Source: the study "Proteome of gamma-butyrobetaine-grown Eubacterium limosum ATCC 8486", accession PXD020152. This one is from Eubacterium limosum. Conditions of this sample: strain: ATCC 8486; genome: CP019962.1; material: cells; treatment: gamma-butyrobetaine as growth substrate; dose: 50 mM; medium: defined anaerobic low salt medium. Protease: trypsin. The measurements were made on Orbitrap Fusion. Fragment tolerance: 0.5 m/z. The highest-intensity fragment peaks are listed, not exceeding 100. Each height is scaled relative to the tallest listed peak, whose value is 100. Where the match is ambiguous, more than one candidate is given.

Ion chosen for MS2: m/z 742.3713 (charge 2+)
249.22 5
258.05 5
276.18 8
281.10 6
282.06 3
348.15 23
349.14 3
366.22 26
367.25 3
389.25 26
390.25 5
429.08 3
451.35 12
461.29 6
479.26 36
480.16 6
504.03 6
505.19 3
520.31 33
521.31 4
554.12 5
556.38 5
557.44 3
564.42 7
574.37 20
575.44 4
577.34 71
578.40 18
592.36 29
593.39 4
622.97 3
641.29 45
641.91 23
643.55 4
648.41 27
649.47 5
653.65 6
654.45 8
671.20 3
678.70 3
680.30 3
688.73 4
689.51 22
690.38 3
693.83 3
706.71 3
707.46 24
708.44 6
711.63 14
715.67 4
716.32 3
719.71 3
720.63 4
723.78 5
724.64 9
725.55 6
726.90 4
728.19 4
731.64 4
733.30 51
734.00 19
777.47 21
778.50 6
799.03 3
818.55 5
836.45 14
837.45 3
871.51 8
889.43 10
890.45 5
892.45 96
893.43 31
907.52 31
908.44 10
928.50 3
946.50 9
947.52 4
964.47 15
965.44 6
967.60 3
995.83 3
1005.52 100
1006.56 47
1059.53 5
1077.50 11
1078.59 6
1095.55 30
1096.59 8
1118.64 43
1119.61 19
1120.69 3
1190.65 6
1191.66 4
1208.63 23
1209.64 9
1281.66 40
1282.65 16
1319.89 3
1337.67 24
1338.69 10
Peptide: TTYIIDEAGMIEK
How sure: almost certain, 99%
Mods: none | Intensity explained: 82% | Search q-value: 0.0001 | Neutral mass: 1482.728 Da
Annotation: y2 at 276.18 | b3-H2O at 348.15 | b3 at 366.22 | b3 13C at 367.25 | y3 at 389.25 | y3 13C at 390.25 | a4 at 451.35 | b4-H2O at 461.29 | b4 at 479.26 | b4 13C at 480.16 | y4 at 520.31 | y4 13C at 521.31 | a5 at 564.42 | b5-H2O at 574.37 | b5-H2O 13C at 575.44 | y5 at 577.34 | y5 13C at 578.40 | b5 at 592.36 | b5 13C at 593.39 | y11(2+) at 641.29 | y6 at 648.41 | y6 13C at 649.47 | b6 at 707.46 | b6 13C at 708.44 | prec-H2O(2+) at 733.30 | y7 at 777.47 | y7 13C at 778.50 | b7 at 836.45 | b7 13C at 837.45 | b8-H2O at 889.43 | b8-H2O 13C at 890.45 | y8 at 892.45 | y8 13C at 893.43 | b8 at 907.52 | b8 13C at 908.44 | b9-H2O at 946.50 | b9-H2O 13C at 947.52 | b9 at 964.47 | b9 13C at 965.44 | y9 at 1005.52 | y9 13C at 1006.56 | b10-H2O at 1077.50 | b10-H2O 13C at 1078.59 | b10 at 1095.55 | b10 13C at 1096.59 | y10 at 1118.64 | y10 13C at 1119.61 | b11-H2O at 1190.65 | b11-H2O 13C at 1191.66 | b11 at 1208.63 | b11 13C at 1209.64 | y11 at 1281.66 | y11 13C at 1282.65 | b12 at 1337.67 | b12 13C at 1338.69